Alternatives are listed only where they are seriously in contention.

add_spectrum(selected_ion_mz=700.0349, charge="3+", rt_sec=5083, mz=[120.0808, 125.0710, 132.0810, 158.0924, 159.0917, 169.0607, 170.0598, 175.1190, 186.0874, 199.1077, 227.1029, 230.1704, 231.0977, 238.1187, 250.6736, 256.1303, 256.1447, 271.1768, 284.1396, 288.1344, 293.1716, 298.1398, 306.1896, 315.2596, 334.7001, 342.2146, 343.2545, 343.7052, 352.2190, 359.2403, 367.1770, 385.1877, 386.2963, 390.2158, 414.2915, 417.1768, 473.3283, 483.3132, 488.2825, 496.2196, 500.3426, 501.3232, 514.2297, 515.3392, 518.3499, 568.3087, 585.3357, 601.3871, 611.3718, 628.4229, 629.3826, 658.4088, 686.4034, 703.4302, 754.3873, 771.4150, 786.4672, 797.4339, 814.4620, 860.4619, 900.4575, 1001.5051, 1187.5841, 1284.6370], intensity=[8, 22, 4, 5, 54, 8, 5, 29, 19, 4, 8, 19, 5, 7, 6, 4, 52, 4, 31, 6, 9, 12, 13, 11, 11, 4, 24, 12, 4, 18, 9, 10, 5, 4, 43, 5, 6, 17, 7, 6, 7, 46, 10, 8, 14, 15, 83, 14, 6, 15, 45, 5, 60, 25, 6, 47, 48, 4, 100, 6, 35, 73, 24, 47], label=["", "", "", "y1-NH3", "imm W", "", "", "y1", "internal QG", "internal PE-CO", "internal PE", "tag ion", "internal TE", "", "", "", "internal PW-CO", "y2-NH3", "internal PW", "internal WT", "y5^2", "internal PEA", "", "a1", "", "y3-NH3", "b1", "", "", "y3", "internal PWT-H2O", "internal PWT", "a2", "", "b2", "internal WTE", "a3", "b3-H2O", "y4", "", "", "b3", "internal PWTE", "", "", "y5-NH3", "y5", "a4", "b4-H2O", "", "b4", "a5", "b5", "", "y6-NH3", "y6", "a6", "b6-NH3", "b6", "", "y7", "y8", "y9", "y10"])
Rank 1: (tmt)-LASQGQPWTEWPEALR (99%)
Mods: a TMT 6/10/11-plex tag on the N-terminus
Theoretical neutral mass: 2097.0846 Da
Error: -0.8 ppm
Protein match: 4-alpha-glucanotransferase (Synpcc7942_1019, Q31PH0)
Residues: 152-167
Species: Synechococcus elongatus
Observed mass: 2097.083 Da
Residues the ladder does not order: A14-L15

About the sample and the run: The material is from Synechococcus elongatus PCC 7942 = FACHB-805. Experimental condition: strain: PCC 7942; time: dawn; extract: soluble supernatant fraction. The proteins underwent trypsin digestion. MS instrument: Orbitrap Fusion Lumos | fragmentation: HCD.